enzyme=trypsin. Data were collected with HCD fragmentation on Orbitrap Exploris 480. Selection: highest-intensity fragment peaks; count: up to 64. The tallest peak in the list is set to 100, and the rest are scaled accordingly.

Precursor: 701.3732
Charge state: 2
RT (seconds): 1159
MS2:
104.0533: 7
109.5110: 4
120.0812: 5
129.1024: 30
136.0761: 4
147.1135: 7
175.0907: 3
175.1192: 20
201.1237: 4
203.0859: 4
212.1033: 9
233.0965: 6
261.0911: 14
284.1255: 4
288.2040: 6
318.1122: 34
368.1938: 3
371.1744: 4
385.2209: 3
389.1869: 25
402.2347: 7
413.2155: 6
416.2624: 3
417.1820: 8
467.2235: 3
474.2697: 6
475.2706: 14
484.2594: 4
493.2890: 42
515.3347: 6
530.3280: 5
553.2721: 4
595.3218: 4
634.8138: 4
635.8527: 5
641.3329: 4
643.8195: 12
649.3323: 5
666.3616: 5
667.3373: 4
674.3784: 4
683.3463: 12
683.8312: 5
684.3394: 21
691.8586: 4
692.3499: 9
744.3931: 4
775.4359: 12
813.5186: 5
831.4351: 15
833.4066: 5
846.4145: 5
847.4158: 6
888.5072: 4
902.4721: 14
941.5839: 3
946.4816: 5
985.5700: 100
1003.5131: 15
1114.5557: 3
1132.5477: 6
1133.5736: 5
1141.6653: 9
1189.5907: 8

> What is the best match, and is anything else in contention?
MEGVPITKEEIR (0.99)

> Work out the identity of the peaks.
104.0533 → imm(M)
175.1192 → y1
233.0965 → a2
261.0911 → b2
288.2040 → y2
318.1122 → b3
389.1869 → a4
417.1820 → b4
493.2890 → y8(2+)
635.8527 → y11(2+)
674.3784 → y5
775.4359 → y6
888.5072 → y7
985.5700 → y8
1114.5557 → b10
1141.6653 → y10

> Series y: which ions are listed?
y1, y2, y5, y6, y7, y8, y10 and y11.